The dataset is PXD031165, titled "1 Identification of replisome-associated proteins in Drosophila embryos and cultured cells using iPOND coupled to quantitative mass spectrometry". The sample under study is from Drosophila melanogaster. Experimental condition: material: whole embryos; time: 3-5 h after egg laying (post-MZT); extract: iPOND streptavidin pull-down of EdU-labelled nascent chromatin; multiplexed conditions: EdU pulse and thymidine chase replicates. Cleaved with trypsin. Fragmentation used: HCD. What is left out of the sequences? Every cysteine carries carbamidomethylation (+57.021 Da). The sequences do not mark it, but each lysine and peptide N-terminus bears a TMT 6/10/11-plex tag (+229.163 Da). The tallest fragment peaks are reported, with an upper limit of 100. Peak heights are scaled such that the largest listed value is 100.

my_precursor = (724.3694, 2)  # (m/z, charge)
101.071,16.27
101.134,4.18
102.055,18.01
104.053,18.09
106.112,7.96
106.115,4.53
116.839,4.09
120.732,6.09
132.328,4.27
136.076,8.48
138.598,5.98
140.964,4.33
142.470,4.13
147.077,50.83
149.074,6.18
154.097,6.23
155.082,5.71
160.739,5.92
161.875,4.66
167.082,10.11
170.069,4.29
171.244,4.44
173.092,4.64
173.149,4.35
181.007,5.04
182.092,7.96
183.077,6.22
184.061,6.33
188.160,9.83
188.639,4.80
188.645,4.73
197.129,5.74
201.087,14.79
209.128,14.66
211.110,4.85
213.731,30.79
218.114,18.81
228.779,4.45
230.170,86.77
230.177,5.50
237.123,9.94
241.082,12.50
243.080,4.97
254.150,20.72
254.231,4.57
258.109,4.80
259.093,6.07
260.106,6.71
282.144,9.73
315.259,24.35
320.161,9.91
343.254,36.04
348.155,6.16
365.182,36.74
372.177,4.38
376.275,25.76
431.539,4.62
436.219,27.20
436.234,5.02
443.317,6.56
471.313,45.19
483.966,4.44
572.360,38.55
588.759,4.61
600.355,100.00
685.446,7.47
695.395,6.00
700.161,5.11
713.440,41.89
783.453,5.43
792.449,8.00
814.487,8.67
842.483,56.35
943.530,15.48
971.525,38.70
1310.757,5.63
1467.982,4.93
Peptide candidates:
- IQEIEEMQAQ (99%)
Mods: only the fixed ones
Calculated mass: 1446.7227 Da
Precursor error: +1.0 ppm
Bond coverage: 8 of 9
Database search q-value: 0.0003
Protein's organism: Drosophila melanogaster
Cleavage: one end was not made by the enzyme
Peak identities: b3 600.36 | whole tag 230.17 | b5 842.48 | y1 147.08 | b2 471.31 | b4 713.44 | b6 971.53 | a3 572.36 | b1 343.25 | a1 315.26 | y2 218.11 | imm(M) 104.05 | imm(E) 102.06 | imm(Q) 101.07 | a6 943.53 | y2-NH3 201.09 | internal EE-H2O 241.08 | a5 814.49 | a4 685.45 | internal MQ 260.11 | a2 443.32 | internal EE 259.09 | internal QE 258.11 | internal EIE 372.18